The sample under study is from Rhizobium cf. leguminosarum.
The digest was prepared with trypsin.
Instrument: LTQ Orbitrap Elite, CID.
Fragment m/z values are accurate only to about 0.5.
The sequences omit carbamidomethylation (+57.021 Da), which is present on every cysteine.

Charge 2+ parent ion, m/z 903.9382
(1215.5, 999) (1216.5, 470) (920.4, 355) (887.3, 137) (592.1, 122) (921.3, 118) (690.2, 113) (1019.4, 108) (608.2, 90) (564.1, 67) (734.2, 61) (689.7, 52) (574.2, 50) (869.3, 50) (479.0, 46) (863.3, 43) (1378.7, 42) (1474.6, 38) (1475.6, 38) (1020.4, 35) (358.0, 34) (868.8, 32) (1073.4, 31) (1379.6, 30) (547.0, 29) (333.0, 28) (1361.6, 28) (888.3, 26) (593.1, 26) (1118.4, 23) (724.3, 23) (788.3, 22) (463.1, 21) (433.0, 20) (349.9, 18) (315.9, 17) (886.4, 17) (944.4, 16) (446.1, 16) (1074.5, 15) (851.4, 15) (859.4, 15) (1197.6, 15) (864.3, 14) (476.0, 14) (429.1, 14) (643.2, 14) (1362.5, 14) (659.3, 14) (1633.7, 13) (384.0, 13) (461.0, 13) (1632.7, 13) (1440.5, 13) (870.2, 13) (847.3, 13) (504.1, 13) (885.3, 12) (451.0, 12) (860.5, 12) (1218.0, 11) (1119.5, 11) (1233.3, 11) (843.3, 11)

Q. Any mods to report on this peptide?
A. No, none to report.

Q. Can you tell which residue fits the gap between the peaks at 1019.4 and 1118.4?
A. The residue mass of valine (V) is 99.1, which matches the gap of 99.0.

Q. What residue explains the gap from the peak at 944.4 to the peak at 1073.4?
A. Gap: 129.0 | Match: glutamate (E) | Residue mass: 129.0

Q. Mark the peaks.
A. 333.0: y3+ +SAR, 734.2: y7+, 863.3: y8+ +E, 920.4: y9+ +G, 1019.4: y10+ +V, 1118.4: y11+ +V, 1215.5: y12+ +P, 608.2: y12++, 1378.7: y13+ +Y, 690.2: y13++, 358.0: b3+ +IED, 592.1: b5+ +AY, 788.3: b7+ +PV, 887.3: b8+ +V, 944.4: b9+ +G, 1073.4: b10+ +E, 1474.6: b14+, 1632.7: b16+ +SA, 869.3: b8-H2O+, 564.1: a5+, 593.1: b5+ isotope, 864.3: y8+ isotope, 870.2: b8-H2O+ isotope, 888.3: b8+ isotope, 921.3: y9+ isotope, 1020.4: y10+ isotope, 1074.5: b10+ isotope, 1119.5: y11+ isotope, 1216.5: y12+ isotope, 1379.6: y13+ isotope, 1475.6: b14+ isotope, 1633.7: b16+ isotope

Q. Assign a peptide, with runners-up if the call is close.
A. IEDAYPVVGECGAISAR
Assignment confidence: very strong, 99%

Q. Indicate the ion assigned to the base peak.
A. Peak m/z 1215.5 -> y12+: the last 12 residues (PVVGECGAISAR), charge 1+.

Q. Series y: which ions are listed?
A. y3, y7, y8, y9, y10, y11, y12 and y13.